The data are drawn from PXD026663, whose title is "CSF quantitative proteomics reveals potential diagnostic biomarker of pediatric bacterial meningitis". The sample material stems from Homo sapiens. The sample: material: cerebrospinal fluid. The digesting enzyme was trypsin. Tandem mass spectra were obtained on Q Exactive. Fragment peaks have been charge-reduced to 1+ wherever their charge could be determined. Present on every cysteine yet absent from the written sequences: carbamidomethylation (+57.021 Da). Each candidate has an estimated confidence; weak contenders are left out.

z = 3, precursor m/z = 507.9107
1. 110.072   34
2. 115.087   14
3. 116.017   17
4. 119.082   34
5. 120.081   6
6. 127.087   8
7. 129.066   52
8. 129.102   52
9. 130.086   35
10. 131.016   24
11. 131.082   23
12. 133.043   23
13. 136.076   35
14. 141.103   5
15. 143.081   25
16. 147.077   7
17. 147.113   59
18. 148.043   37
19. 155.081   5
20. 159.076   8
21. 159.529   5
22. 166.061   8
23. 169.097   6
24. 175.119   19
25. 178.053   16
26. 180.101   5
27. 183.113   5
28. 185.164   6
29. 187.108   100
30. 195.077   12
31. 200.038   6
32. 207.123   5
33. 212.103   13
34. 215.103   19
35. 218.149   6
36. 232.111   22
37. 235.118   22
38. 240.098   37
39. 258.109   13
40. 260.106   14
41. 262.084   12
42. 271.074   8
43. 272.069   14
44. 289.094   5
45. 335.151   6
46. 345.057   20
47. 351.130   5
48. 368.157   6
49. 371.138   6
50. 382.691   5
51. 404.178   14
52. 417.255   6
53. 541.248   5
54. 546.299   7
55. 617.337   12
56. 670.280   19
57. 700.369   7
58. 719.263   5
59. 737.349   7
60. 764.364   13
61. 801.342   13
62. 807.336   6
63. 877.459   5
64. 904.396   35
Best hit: EQQCVIM(+15.99)AENRK - confident, 99%
Error: +1.8 ppm
Explained intensity: 26%
Bonds covered: 7 of 11
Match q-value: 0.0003
Fragment annotation: y1 (147.113); y3 (417.255); y4 (546.299); y5 (617.337); y6 (764.364); y6++ (382.691); y7 (877.459); b2 (258.109); y1-H2O (129.102); y1-NH3 (130.086); y6-CH4SO (700.369); b2-H2O (240.098); b3-H2O (368.157); Imm-C(cam) (133.043)